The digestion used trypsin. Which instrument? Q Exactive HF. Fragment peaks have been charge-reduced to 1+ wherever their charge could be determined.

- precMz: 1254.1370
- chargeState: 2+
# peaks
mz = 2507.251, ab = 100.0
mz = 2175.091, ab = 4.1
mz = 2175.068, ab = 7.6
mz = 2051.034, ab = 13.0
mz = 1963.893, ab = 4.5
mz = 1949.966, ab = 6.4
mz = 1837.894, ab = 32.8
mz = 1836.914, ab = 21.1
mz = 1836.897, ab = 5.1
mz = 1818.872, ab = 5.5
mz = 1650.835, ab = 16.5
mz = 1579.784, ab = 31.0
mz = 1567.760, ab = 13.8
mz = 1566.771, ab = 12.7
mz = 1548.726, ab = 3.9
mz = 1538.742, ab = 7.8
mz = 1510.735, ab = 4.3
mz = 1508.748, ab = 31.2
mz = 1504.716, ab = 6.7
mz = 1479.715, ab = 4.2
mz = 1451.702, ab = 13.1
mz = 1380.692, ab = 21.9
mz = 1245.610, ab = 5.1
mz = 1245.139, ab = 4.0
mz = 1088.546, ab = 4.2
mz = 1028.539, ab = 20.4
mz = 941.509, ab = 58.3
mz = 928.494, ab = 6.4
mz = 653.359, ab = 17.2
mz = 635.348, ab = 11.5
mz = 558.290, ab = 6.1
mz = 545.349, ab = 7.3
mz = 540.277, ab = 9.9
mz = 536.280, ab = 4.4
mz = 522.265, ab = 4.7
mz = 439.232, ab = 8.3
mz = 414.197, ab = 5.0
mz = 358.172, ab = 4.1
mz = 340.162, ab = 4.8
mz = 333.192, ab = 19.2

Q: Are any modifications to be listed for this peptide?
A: No reportable modification.

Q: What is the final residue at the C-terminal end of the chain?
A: The residue is lysine (K).

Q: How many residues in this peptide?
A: Length: 25 residues.

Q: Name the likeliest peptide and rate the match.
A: AGQTVTIWAAGAGGTHSPPSDLVWK
Estimated confidence: 99%

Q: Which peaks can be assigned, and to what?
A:
y2 333.192
b4-H2O 340.162
b4 358.172
b5-H2O 439.232
b6-H2O 540.277
y4 545.349
b6 558.290
b7-H2O 653.359
b9 928.494
y8 941.509
y9 1028.539
precursor-H2O++ 1245.139
precursor-NH3++ 1245.610
y13 1380.692
y14 1451.702
b16 1479.715
y15 1508.748
b17-H2O 1548.726
b17 1566.771
y16 1579.784
y17 1650.835
y18-H2O 1818.872
y18 1836.897
y19 1949.966
y20 2051.034
b23 2175.091
precursor 2507.251

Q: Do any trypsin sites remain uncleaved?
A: No.